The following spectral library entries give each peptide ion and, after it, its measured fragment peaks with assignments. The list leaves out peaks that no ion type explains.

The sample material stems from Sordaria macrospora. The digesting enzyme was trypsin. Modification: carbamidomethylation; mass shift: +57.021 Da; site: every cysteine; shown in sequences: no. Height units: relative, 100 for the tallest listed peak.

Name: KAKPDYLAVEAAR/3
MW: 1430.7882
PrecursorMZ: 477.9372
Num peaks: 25
102.055 7 imm(E)
136.076 30 imm(Y)
143.118 15 internal-AV-CO
158.092 4 y1-NH3+
171.113 7 internal-AV
175.119 18 y1+
200.139 4 b2+
213.087 7 internal-PD
246.155 4 y2+
317.192 25 y3+
352.190 4 b6++
376.150 7 internal-PDY
428.224 5 y4-H2O+
446.235 58 y4+
540.314 7 b5+
545.303 58 y5+
616.341 100 y6+
686.348 2 b6-NH3+
703.378 13 b6+
729.426 13 y7+
788.465 35 a7+
816.454 8 b7+
859.502 10 a8+
870.468 2 b8-NH3+
887.499 14 b8+
Assignment confidence: confident

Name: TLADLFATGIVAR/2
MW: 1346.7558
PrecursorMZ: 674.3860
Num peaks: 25
175.119 8 y1+
187.144 84 a2+
197.128 1 b2-H2O+
215.139 43 b2+
246.155 4 y2+
268.165 1 b3-H2O+
272.159 2 internal-TGI
286.175 8 b3+
300.155 12 internal-LAD
345.224 7 y3+
383.192 10 b4-H2O+
401.204 19 b4+
458.307 2 y4+
486.290 2 a5+
496.278 7 b5-H2O+
514.287 4 b5+
515.332 19 y5+
616.378 34 y6+
643.347 4 b6-H2O+
687.415 67 y7+
834.483 100 y8+
947.569 38 y9+
1062.593 45 y10+
1115.612 3 y11-H2O+
1133.634 76 y11+
Assignment confidence: confident

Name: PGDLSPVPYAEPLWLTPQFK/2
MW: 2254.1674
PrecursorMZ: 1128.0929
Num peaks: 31
198.124 3 internal-PQ-CO
226.118 8 internal-PQ
233.129 4 internal-PY-CO
261.124 3 internal-PY
270.108 64 b3+
284.162 3 internal-SPV
294.181 12 y2+
316.150 3 internal-DLS
332.159 4 internal-PYA
355.198 21 a4+
383.193 22 b4+
442.228 10 a5+
452.213 22 b5-H2O+
461.201 13 internal-PYAE
470.225 59 b5+
519.293 80 y4+
549.263 6 b6-H2O+
567.276 20 b6+
602.333 3 y5-H2O+
611.352 4 internal-PLWLT
620.340 23 y5+
638.354 22 a7+
648.337 13 b7-H2O+
666.346 45 b7+
733.429 15 y6+
919.503 13 y7+
1329.712 6 y11+
1336.682 5 b13+
1572.799 6 y13-NH3+
1589.835 100 y13+
1872.990 13 y16+
Assignment confidence: confident

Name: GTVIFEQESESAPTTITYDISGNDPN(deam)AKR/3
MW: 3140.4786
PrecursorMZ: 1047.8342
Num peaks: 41
233.164 3 internal-IF-CO
240.098 3 internal-EQ-H2O
240.134 36 b3-H2O+
258.109 4 internal-EQ
258.145 15 b3+
261.159 3 internal-IF
277.117 3 internal-FE
343.234 5 a4+
371.229 9 b4+
374.251 29 y3+
380.147 3 internal-TYD
405.174 2 internal-FEQ
489.279 4 y4+
490.301 3 a5+
500.281 4 b5-H2O+
518.291 2 b5+
586.330 100 y5+
629.333 4 b6-H2O+
647.330 3 b6+
701.355 2 y6+
872.423 6 y8+
886.419 4 b8-H2O+
904.426 2 b8+
959.453 20 y9+
967.961 2 y18++
1072.537 15 y10+
1119.516 3 y21++
1184.049 3 y22++
1187.566 13 y11+
1239.558 2 y23-NH3++
1240.069 4 y23-NH3++ isotope
1260.560 3 b12-H2O+
1278.574 13 b12+
1304.075 2 y24-NH3++
1350.622 13 y12+
1451.675 32 y13+
1564.770 5 y14+
1863.899 41 y17+
2021.967 9 y19+
2349.074 2 y22-H2O+
2624.159 7 y24+
Assignment confidence: confident